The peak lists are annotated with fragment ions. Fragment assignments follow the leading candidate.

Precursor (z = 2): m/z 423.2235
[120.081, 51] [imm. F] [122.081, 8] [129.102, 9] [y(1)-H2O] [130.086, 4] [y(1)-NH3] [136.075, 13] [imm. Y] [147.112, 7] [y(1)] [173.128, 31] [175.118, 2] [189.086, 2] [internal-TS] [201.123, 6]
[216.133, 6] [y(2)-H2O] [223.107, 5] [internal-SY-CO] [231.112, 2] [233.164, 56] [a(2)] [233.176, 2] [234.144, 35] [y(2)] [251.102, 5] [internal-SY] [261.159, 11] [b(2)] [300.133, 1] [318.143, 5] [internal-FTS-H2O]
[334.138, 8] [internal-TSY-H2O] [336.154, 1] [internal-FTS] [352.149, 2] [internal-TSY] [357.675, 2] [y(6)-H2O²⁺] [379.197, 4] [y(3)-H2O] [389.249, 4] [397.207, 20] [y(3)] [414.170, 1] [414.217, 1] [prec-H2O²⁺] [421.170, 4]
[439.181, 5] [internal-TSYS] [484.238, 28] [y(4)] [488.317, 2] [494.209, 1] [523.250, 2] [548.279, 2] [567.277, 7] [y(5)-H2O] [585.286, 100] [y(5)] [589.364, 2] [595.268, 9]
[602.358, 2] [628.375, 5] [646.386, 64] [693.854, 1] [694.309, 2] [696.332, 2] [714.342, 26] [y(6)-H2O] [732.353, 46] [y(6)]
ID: LFTSYSK
ID confidence: secure, 99%
Mods: none | Formula: C40H60N8O12 | Monoisotopic mass: 844.4331 Da | Share of listed intensity explained: 75% | Bond coverage: 6 of 6 | Protein: Acidic ribosomal protein P0 (SS50377_15851, V6LU42) | Protein's organism: Spironucleus salmonicida | Residues whose order the peaks leave open: none

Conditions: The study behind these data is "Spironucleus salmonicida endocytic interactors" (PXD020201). Sample origin: Spironucleus salmonicida. Protein cleavage by trypsin. For these measurements the instrument was Orbitrap Fusion Lumos.